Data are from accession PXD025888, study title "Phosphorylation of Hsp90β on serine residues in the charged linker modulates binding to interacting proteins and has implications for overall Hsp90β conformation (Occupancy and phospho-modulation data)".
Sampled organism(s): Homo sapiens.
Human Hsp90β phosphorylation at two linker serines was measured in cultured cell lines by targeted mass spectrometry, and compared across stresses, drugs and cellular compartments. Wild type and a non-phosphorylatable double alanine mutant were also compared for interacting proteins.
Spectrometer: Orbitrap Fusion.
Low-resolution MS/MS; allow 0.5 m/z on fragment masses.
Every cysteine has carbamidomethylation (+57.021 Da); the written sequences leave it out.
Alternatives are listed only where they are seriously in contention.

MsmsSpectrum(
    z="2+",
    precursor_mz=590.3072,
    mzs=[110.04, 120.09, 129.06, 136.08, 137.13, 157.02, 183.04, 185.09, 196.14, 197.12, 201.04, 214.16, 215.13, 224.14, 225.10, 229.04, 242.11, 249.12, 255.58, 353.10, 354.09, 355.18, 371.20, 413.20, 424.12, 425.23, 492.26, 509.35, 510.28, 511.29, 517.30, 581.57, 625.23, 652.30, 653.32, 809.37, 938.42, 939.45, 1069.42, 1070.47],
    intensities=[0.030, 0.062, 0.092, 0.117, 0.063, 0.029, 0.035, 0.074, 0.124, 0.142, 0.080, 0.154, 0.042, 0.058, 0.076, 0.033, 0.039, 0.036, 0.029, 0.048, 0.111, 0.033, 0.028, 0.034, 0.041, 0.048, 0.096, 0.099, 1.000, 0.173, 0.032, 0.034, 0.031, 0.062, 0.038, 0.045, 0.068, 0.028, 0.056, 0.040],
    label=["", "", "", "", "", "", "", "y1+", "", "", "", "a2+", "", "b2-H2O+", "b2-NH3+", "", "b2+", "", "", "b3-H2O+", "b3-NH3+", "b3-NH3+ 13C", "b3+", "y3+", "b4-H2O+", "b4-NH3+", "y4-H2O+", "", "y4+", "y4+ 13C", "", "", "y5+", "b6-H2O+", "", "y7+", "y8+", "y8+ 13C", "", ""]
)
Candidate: QIEALDPPMR[+10.0083] [99%]
Modifications: a heavy SILAC label on R10
Theoretical neutral mass: 1178.5993 Da
Mass error: +0.5 ppm
Cleavages seen: 6 of 9
Organism: Homo sapiens
Order not fixed by the main ion series: Q1-I2, A4-L5, P8-M9